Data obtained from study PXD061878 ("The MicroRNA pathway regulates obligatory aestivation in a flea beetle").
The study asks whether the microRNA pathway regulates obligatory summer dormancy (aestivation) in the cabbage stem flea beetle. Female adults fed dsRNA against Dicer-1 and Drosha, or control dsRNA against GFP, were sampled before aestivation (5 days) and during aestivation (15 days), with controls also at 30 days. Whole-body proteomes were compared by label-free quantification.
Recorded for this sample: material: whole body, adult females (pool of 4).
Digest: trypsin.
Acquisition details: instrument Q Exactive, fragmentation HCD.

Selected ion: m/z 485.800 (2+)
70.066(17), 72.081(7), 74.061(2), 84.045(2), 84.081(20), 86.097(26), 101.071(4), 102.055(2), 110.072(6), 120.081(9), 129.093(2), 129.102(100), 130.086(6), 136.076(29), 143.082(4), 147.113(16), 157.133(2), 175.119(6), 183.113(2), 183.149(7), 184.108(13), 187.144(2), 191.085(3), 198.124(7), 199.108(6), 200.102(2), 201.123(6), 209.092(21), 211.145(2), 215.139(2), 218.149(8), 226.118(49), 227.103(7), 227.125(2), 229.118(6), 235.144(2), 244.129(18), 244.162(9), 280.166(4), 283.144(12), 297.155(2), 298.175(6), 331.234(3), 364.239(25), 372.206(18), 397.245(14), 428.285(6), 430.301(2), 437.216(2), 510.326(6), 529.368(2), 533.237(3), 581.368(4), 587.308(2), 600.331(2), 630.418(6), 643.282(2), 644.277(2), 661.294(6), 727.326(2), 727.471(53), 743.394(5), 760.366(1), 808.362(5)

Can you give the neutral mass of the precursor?
Evaluating 2 × (m/z − 1.00728) gives 969.585 Da.

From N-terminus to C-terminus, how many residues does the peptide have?
9 residues long.

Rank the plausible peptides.
DKPTVVIAK [0.99]

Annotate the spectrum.
147.113 [y1] | 218.149 [y2] | 331.234 [y3] | 430.301 [y4] | 529.368 [y5] | 630.418 [y6] | 727.471 [y7] | 364.239 [y7²⁺] | 428.285 [y8²⁺] | 244.129 [b2] | 129.102 [y1-H2O] | 130.086 [y1-NH3] | 201.123 [y2-NH3] | 226.118 [b2-H2O] | 227.103 [b2-NH3] | 199.108 [int PT] | 280.166 [int PTV-H2O] | 298.175 [int PTV] | 397.245 [int PTVV] | 510.326 [int PTVVI] | 581.368 [int PTVVIA] | 70.066 [imm P] | 72.081 [imm V] | 74.061 [imm T] | 84.081 [imm K-NH3] | 86.097 [imm L/I] | 227.125 [b2-H2O iso1]